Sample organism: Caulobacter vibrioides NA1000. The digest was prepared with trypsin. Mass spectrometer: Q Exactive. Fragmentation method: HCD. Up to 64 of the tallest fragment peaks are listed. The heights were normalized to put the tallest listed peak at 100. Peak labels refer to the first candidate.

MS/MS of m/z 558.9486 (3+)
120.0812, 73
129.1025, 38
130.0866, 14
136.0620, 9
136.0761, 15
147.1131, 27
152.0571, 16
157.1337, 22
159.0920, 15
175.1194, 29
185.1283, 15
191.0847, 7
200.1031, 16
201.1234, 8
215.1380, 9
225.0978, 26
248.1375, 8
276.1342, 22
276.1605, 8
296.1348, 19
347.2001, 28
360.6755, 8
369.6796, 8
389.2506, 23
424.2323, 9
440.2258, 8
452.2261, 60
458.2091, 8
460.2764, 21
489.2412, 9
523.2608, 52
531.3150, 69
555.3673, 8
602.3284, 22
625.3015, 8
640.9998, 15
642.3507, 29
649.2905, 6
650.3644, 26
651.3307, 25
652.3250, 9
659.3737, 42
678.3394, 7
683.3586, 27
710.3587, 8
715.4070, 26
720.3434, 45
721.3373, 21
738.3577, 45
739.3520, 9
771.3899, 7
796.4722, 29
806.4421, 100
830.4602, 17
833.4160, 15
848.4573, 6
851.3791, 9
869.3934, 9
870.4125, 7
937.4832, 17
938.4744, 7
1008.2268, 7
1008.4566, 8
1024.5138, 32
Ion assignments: 806.4421 -> y(7)+ | 120.0812 -> immonium F | 531.3150 -> y(5)+ | 452.2261 -> b(5)+ | 523.2608 -> b(6)+ | 738.3577 -> b(8)+ | 720.3434 -> b(8)-H2O+ | 659.3737 -> y(6)+ | 129.1025 -> y(1)-H2O+ | 1024.5138 -> y(9)+ | 642.3507 -> y(6)-NH3+ | 147.1131 -> y(1)+ | 225.0978 -> b(2)+ | 651.3307 -> b(7)+ | 276.1342 -> int FQ | 157.1337 -> int AL-CO | 460.2764 -> y(4)+ | 721.3373 -> b(8)-NH3+ | 296.1348 -> b(3)+ | 937.4832 -> y(8)+ | 200.1031 -> int AQ | 185.1283 -> int AL | 130.0866 -> y(1)-NH3+ | 424.2323 -> a(5)+ | 851.3791 -> b(9)-H2O+ | 869.3934 -> b(9)+ | 248.1375 -> int FQ-CO | 276.1605 -> y(2)+ | 710.3587 -> a(8)+ | 369.6796 -> b(8)++ | 360.6755 -> b(8)-H2O++
Leading candidate: SHAGVAQSMFQALAEK [near certain, 99%]
Elemental formula: C72H115N21O23S; Precursor mass error: +2.6 ppm; Explained intensity: 66%; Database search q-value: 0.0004; Organism: Caulobacter vibrioides